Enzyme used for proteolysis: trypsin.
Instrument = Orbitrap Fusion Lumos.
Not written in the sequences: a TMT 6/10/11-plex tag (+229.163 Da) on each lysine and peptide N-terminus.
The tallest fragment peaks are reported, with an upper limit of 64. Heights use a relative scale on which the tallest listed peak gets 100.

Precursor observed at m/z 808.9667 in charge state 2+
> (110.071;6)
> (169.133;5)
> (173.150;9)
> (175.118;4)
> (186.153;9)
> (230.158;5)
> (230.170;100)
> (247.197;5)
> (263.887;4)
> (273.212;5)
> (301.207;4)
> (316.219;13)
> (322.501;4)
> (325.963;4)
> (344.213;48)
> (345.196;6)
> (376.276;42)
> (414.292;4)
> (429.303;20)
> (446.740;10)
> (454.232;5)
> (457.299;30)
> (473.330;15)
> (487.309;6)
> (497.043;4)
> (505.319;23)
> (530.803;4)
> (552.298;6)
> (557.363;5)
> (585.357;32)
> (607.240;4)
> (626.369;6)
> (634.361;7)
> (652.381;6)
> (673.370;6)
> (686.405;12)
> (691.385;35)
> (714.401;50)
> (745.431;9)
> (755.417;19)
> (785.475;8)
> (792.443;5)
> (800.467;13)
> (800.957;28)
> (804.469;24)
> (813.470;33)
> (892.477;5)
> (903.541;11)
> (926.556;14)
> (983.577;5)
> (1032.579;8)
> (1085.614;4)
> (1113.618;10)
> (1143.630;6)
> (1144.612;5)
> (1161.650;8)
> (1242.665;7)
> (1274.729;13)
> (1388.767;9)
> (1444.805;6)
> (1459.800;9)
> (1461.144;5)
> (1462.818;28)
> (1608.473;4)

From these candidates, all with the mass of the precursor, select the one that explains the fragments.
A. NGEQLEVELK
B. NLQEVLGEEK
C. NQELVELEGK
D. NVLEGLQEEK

B.

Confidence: near certain, 99%
Annotated peaks:
| m/z | ion |
|---|---|
| 230.170 | whole tag |
| 316.219 | a1 |
| 344.213 | b1 |
| 376.276 | y1 |
| 429.303 | a2 |
| 457.299 | b2 |
| 487.309 | y2-H2O |
| 505.319 | y2 |
| 557.363 | a3 |
| 585.357 | b3 |
| 634.361 | y3 |
| 673.370 | y4-H2O |
| 686.405 | a4 |
| 691.385 | y4 |
| 714.401 | b4 |
| 785.475 | a5 |
| 804.469 | y5 |
| 813.470 | b5 |
| 903.541 | y6 |
| 926.556 | b6 |
| 983.577 | b7 |
| 1032.579 | y7 |